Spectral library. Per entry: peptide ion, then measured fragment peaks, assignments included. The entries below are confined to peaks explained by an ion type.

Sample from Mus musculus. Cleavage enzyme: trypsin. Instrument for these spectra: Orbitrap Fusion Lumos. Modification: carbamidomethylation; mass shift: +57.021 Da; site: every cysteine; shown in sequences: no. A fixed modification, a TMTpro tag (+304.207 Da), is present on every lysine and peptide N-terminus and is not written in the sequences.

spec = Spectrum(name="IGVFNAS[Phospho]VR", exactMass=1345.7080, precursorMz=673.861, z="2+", data={831.445: (100, "y8-H3PO4"), 175.119: (69, "y1"), 574.388: (63, "b3"), 418.298: (60, "b1"), 274.187: (53, "y2"), 390.303: (37, "a1"), 721.456: (34, "b4"), 835.498: (34, "b5"), 475.319: (32, "b2"), 305.214: (25, "tag ion"), 975.556: (23, "b7-H3PO4"), 414.245: (23, "y4-H3PO4"), 528.288: (15, "y5-H3PO4"), 546.393: (13, "a3"), 158.092: (13, "y1-NH3")})
Confidence: very strong

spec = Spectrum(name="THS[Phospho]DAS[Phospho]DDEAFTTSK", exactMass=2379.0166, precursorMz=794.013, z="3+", data={538.351: (100, "y2"), 1195.457: (94, "b8-H3PO4"), 740.446: (92, "y4"), 639.398: (88, "y3"), 1324.499: (76, "b9-H3PO4"), 451.319: (72, "y1"), 887.514: (52, "y5"), 698.272: (34, "b10-H3PO4++"), 364.187: (34, "b4-H3PO4++"), 413.176: (34, "b4++"), 305.214: (31, "tag ion"), 543.320: (25, "b2"), 120.080: (21, "F immonium"), 727.369: (20, "b4-H3PO4"), 406.261: (20, "b1"), 483.205: (19, "b6-H3PO4++"), 540.719: (19, "b7-H3PO4++")})
Confidence: very strong

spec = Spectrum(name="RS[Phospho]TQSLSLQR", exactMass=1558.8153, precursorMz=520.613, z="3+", data={175.119: (100, "y1"), 1559.822: (97, "prec"), 703.409: (65, "y6"), 503.293: (59, "y4"), 932.514: (47, "y8"), 1001.535: (40, "y9-H3PO4"), 616.377: (32, "y5"), 265.672: (32, "b2-H3PO4++"), 1126.557: (30, "b7-H2O"), 305.214: (29, "tag ion"), 1046.591: (28, "b7-H3PO4"), 831.466: (27, "y7"), 231.161: (23, "b1++"), 316.196: (23, "b3-H3PO4++"), 314.661: (20, "b2++")})
Confidence: very strong